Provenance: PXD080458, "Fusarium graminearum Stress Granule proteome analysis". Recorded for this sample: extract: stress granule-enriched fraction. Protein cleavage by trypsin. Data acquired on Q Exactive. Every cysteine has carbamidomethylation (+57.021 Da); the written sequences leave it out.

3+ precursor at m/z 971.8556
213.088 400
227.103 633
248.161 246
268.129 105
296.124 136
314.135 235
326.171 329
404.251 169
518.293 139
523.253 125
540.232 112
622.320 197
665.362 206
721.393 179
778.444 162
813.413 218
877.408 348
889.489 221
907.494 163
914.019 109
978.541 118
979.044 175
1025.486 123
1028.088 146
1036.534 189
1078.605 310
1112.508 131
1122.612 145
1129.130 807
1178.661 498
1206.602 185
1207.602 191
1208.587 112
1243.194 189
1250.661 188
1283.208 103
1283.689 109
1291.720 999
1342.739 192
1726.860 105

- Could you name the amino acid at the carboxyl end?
  Lysine (K)

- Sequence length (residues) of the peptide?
  Peptide length = 26 residues.

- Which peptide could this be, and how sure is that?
  - ETTPEVTTVERPLPLTLEELFNGVTK: confident

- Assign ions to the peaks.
  y2 248.161
y4 404.251
y5 518.293
y6 665.362
y7 778.444
y8 907.494
y9 1036.534
y11 1250.661
y16^2 914.019
y17^2 978.541
y18^2 1028.088
y19^2 1078.605
y20^2 1129.130
y21^2 1178.661
y22^2 1243.194
y23^2 1291.720
b11^2 622.320
y8-H2O 889.489
y23-NH3^2 1283.208
b2-H2O 213.088
b3-H2O 314.135
b5-H2O 540.232
internal PE 227.103
internal PEV 326.171
y17^2 M+1 979.044
Probably co-isolated: DPNPVVVLENELMYGQSFPM[+15.9949]SEAAQK, 3+, precursor 970.46. Ions: b5 523.253, b7 721.393, y8 877.408, b11 1206.602